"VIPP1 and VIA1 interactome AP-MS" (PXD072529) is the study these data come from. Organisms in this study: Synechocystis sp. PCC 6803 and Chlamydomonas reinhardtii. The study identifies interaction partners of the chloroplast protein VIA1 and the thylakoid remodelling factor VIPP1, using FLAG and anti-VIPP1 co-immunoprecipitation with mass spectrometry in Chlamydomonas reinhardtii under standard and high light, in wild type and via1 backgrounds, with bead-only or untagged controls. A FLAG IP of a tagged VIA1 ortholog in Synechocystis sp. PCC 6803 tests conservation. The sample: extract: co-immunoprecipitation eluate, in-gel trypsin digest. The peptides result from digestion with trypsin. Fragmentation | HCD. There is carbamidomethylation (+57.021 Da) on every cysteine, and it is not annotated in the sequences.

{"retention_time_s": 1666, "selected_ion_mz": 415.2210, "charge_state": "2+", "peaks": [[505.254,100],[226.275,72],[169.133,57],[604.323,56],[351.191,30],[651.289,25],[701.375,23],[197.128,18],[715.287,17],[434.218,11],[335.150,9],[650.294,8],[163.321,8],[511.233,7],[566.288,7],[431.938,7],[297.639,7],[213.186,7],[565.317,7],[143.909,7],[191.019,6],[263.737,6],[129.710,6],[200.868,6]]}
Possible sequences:
- GAPVAVCR 99%
Monoisotopic mass: 828.4276 Da; Precursor error: -0.2 ppm; Bond coverage: 5 of 7; Neutral mass: 828.427 Da; Stretches of unproven order: G1-A2, C7-R8
What each peak is: 335.150 = y2, 434.218 = y3, 505.254 = y4, 604.323 = y5, 701.375 = y6, 351.191 = y6++, 169.133 = int PV-CO, 197.128 = int PV